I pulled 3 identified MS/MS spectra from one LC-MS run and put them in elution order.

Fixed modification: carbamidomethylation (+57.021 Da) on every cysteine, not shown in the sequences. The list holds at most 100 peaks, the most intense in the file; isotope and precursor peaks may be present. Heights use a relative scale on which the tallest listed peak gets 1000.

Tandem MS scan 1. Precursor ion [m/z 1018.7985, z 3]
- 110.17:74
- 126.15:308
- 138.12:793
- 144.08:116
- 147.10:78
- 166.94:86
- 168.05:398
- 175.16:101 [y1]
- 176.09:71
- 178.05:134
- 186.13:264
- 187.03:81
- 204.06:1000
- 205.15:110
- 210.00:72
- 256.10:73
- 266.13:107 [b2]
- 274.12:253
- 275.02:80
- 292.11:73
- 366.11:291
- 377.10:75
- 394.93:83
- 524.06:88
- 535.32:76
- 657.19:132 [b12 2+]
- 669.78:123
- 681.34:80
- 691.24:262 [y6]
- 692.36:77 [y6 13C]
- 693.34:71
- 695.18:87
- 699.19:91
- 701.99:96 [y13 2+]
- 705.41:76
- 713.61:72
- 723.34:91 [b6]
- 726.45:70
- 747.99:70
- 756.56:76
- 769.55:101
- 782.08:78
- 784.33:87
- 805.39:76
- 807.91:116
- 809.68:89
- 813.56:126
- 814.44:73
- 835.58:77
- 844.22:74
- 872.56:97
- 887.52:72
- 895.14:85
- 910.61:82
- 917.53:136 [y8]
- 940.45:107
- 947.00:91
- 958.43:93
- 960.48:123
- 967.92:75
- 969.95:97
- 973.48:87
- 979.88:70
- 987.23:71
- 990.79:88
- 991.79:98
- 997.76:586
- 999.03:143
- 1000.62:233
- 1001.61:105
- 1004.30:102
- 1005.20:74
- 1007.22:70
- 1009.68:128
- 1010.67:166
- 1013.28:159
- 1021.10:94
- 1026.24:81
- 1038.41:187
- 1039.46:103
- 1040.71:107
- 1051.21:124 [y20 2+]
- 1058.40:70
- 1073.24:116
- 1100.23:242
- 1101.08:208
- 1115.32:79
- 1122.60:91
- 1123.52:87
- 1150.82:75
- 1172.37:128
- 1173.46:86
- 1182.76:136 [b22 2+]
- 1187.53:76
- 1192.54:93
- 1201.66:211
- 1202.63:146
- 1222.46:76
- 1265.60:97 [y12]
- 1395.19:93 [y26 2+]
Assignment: HQEAQEACSSQGLILHGSGM(ox)LLPCGSDR
Match probability: 99%
Lower-ranked matches: none
Theoretical neutral mass: 3053.3753 Da | Matched intensity: 11% | Cleavages seen: 9 of 27 | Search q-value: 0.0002 | Precursor neutral mass: 3053.374 Da

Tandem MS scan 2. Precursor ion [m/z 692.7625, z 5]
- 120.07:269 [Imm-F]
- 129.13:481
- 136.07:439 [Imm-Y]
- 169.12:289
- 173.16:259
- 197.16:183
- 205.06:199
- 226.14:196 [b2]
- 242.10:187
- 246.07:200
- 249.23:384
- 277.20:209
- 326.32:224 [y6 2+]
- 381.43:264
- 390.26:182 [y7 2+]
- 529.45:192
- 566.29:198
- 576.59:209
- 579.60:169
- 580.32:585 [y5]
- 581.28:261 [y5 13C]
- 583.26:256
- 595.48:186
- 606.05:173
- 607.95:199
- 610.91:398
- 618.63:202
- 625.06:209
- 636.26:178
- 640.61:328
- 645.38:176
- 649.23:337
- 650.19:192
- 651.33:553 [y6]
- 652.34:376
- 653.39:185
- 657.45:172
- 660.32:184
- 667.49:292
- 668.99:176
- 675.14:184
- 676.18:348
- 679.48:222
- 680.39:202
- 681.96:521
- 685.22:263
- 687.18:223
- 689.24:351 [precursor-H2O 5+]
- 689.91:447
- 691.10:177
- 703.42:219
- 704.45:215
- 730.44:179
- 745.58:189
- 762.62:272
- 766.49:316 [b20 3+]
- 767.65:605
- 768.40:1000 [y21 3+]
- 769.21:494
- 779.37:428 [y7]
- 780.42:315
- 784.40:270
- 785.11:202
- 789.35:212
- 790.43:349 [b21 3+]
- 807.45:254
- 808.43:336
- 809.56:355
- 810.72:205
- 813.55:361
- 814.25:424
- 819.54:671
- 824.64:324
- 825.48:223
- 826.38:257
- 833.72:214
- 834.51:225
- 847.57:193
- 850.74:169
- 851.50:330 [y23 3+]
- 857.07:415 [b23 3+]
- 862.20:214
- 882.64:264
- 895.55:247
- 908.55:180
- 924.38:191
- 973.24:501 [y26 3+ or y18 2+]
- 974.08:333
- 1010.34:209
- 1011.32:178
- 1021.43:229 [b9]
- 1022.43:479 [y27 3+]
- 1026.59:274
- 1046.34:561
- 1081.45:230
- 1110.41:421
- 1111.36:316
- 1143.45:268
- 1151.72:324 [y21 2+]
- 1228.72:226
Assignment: KPVAFSDYIHPVCLPDRETAASLLQAGYKGR
Match probability: 99%
Lower-ranked matches: none
Theoretical neutral mass: 3458.7769 Da | Matched intensity: 25% | Cleavages seen: 11 of 30 | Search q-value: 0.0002 | Precursor neutral mass: 3458.776 Da

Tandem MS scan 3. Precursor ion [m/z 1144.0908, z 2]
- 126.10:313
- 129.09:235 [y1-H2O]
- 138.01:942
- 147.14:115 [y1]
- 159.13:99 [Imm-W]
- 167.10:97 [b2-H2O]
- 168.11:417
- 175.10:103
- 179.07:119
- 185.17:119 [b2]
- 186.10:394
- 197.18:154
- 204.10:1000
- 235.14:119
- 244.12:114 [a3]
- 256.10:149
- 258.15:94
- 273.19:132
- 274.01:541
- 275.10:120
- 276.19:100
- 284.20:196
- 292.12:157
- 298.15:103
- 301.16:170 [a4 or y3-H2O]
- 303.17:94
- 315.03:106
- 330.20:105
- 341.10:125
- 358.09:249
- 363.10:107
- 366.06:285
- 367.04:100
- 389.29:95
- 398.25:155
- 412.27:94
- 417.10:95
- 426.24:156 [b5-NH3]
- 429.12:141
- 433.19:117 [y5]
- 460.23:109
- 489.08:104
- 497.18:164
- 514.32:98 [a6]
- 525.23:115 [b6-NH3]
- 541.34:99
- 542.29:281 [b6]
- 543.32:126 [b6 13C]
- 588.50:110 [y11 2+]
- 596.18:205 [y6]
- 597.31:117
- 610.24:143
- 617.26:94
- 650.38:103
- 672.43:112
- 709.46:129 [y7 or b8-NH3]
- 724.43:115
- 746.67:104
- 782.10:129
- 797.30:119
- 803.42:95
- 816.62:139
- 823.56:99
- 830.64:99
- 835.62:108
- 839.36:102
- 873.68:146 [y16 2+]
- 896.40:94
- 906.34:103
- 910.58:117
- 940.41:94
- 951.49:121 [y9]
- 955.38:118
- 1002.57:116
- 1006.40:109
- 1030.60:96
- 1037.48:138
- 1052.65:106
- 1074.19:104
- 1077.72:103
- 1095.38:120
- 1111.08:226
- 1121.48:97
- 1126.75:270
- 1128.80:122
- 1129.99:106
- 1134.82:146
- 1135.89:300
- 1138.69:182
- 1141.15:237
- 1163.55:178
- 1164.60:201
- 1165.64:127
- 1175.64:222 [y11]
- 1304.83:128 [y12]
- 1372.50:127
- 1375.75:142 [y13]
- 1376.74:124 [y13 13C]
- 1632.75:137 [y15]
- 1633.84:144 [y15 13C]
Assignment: ALSGNVIAWAESHIEIYGGATK
Match probability: 99%
Lower-ranked matches: none
Theoretical neutral mass: 2286.1644 Da | Matched intensity: 21% | Cleavages seen: 10 of 21 | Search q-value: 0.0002 | Precursor neutral mass: 2286.167 Da

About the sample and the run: Material from Homo sapiens was analysed. Recorded for this sample: material: cerebrospinal fluid. Cleavage enzyme: trypsin. The mass spectrometer used for acquisition was Orbitrap Fusion Lumos. Fragment tolerance: 0.5 m/z.